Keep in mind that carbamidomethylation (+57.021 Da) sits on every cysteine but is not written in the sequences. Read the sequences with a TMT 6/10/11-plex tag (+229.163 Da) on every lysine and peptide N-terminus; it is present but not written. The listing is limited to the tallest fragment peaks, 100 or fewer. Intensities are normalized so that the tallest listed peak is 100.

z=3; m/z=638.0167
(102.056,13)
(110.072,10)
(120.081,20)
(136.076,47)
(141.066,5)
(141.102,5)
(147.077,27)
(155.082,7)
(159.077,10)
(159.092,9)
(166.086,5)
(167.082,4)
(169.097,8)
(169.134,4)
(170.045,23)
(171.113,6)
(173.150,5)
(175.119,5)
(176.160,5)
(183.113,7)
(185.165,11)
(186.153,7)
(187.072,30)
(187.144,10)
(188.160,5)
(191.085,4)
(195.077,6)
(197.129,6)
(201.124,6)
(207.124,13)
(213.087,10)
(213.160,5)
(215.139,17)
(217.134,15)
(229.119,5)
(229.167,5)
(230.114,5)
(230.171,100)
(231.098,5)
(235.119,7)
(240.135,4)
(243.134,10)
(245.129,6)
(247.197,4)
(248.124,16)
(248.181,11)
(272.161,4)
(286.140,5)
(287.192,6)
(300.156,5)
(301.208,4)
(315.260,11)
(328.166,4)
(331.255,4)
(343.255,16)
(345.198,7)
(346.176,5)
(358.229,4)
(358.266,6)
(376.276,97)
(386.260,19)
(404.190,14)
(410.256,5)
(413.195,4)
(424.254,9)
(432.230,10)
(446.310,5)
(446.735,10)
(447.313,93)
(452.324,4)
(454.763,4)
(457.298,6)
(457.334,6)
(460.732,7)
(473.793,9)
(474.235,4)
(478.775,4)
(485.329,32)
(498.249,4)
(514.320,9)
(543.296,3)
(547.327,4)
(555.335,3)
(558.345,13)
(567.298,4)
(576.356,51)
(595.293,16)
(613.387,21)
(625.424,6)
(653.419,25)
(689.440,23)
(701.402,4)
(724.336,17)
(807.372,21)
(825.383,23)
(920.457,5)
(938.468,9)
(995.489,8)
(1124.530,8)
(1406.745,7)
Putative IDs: {"DSYETLGEVLEAK": "high, 99%"}
Mods: only the fixed ones; Chemical formula: C79[13C]8H140N16[15N]2O29; Theoretical neutral mass: 1911.0243 Da; Precursor error: +2.1 ppm; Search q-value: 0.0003; Observed mass: 1911.028 Da
Interpreted peaks:
m/z 376.276: y1
m/z 447.313: y2
m/z 576.356: y3
m/z 689.440: y4
m/z 345.198: b1
m/z 432.230: b2
m/z 595.293: b3
m/z 724.336: b4
m/z 825.383: b5
m/z 938.468: b6
m/z 995.489: b7
m/z 1124.530: b8
m/z 358.266: y1-H2O
m/z 558.345: y3-H2O
m/z 807.372: b5-H2O
m/z 920.457: b6-H2O
m/z 567.298: a3
m/z 272.161: int TLG
m/z 286.140: int GEV
m/z 300.156: int LGE
m/z 102.056: imm(E)
m/z 136.076: imm(Y)
m/z 230.171: cleaved tag

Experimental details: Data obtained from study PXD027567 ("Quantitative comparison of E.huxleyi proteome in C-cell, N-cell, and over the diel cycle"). Source species: Emiliania huxleyi. Protease used: trypsin. Mass spectrometer: Q Exactive HF. Fragmentation method: HCD.